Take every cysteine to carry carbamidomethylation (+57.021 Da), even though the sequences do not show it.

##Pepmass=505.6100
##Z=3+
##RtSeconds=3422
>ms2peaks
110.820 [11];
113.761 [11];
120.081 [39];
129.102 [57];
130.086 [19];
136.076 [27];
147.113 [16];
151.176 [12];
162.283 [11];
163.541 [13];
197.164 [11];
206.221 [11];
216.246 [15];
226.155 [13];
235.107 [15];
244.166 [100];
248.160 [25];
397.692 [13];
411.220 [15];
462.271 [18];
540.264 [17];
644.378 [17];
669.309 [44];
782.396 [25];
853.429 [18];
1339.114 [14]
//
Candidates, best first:
1) KVSFLSALEEYTK, near certain, 99%
Mods: none
Bond coverage: 8 of 12
From protein: Apolipoprotein A-I (APOA1, P02647)
Position in protein: 250-262
Species: Homo sapiens
Stretches of unproven order: K1-F4, L5-S6
Peak annotations:
m/z 147.113: y1
m/z 248.160: y2
m/z 411.220: y3
m/z 540.264: y4
m/z 669.309: y5
m/z 782.396: y6
m/z 853.429: y7
m/z 462.271: b4
m/z 129.102: y1-18
m/z 130.086: y1-17
m/z 644.378: b6-18
m/z 235.107: int(SF)
m/z 120.081: immonium F
m/z 136.076: immonium Y

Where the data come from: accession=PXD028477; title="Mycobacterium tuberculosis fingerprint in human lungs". Species in the dataset: Homo sapiens and Mycobacterium tuberculosis H37Rv. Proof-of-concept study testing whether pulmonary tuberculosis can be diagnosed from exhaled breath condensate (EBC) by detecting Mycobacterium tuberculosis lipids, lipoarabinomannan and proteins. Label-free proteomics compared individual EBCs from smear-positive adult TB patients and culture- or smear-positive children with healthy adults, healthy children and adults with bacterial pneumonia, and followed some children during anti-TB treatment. Experimental condition: material: exhaled breath condensate; extract: total protein, trypsin digest. The peptides come from proteins digested with trypsin. MS used: Q Exactive HF-X.